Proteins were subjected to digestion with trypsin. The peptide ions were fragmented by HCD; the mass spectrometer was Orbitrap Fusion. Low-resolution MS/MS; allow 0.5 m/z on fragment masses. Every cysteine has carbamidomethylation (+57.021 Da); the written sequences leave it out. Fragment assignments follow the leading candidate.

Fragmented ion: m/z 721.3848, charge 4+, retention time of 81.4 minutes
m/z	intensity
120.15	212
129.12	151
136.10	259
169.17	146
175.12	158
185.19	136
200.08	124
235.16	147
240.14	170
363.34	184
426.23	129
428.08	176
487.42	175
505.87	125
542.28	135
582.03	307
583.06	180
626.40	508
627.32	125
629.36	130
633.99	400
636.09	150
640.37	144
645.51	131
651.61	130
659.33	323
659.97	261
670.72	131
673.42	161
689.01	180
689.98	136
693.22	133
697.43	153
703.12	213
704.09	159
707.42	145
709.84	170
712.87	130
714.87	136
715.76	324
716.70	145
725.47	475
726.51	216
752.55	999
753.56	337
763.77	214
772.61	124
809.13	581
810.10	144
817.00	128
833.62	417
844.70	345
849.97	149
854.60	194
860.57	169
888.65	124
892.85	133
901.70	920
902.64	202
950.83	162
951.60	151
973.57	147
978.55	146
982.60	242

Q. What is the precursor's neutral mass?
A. Neutral mass: 2881.510 Da; formula: (m/z − 1.00728) × 4.

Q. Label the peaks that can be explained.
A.
| m/z | ion |
|---|---|
| 175.12 | y1 +R |
| 659.33 | y11++ |
| 752.55 | y13++ +GE |
| 809.13 | y14++ +I |
| 844.70 | y15++ +A |
| 901.70 | y16++ +N |
| 626.40 | b6 |
| 725.47 | b7 +V |
| 363.34 | b7++ |
| 854.60 | b8 +E |
| 982.60 | b9 +Q |
| 633.99 | b12++ +VNA |
| 860.57 | b17++ |
| 707.42 | b7-H2O |
| 129.12 | a1 |
| 697.43 | a7 |
| 120.15 | imm(F) |
| 627.32 | b6 M+1 |
| 726.51 | b7 M+1 |

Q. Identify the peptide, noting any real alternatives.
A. RASPTLVEQVNAIGEPGLVFDRETQR (firm)

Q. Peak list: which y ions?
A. y1, y11, y13, y14, y15 and y16.

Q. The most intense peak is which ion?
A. m/z 752.55: y13++, the last 13 residues (GEPGLVFDRETQR), charge 2+.

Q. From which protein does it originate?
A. Peptidoglycan glycosyltransferase (SB4_13220, A0A147IQA0, Sphingomonas sanguinis), residues 136 to 161; number of other genes with the same peptide: 4.